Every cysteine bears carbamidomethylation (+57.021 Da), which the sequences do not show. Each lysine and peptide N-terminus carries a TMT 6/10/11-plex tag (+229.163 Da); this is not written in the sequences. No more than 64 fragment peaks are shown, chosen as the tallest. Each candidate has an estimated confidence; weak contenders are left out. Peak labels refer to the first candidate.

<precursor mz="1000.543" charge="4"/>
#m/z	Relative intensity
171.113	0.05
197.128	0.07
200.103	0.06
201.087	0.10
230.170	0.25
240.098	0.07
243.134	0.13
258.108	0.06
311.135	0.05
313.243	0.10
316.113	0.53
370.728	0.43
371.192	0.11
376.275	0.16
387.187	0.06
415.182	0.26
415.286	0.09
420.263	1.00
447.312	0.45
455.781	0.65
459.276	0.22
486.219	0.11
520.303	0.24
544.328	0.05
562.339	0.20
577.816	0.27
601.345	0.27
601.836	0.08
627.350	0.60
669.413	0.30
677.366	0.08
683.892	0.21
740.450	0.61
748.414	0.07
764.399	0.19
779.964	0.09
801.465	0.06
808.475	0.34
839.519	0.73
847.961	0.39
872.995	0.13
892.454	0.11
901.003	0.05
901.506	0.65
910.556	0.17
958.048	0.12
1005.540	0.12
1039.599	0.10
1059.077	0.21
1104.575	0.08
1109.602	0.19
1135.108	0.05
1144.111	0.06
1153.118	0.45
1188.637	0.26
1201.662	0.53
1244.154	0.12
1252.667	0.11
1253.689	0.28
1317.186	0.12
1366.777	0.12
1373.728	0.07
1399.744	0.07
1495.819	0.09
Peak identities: y1 +K (376.275), y2 +A (447.312), y3 +D (562.339), y4 +D (677.366), y5 +S (764.399), y6 +Q (892.454), y7 +L (1005.540), y9 +PV (1201.662), y10^2 +K (779.964), y11^2 +G (808.475), y12^2 +E (872.995), y13^2 +G (901.506), y14^2 +I (958.048), y16^2 +DS (1059.077), y17^2 +T (1109.602), y18^2 +S (1153.118), y19^2 +A (1188.637), y20^2 +Q (1252.667), y21^2 +E (1317.186), y22^2 +L (1373.728), b3 +ASA (459.276), b5 +PI (669.413), b6 +A (740.450), b7 +V (839.519), b8 +A (910.556), b9 +E (1039.599), b11 +DV (1253.689), b12 +L (1366.777), b13 +E (1495.819), b24^2 (1399.744), y3-H2O (544.328), y18-H2O^2 (1144.111), y20-NH3^2 (1244.154), AV internal (171.113), PV internal (197.128), QA internal (200.103), AE internal (201.087), EQ-H2O internal (240.098), LE internal (243.134), EQ internal (258.108), AED internal (316.113), LEQ internal (371.192), SIGE internal (387.187), VAED internal (415.182), GK internal (415.286), tag ion (230.170)
Proposed peptide: ASAPIAVAEDVLEQASTDSIGEGKPVLQSDDAK, firm
Mods: only the fixed ones; Share of listed intensity explained: 66%; Bond coverage: 26 of 32; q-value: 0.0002; Protein match: Bifunctional nuclease family protein (DQK91_09410, A0A6P1ZKL3); Residues: 114-146; Organism: Oceanidesulfovibrio marinus; Order not fixed by the main ion series: A1-A3, P4-I5, D10-V11, D18-S19, P25-V26

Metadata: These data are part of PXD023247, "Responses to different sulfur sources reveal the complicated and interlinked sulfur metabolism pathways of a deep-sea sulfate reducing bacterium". Taxonomy: Oceanidesulfovibrio marinus. The proteins were cleaved with trypsin. For these measurements the instrument was Q Exactive Plus and fragmentation was done by HCD.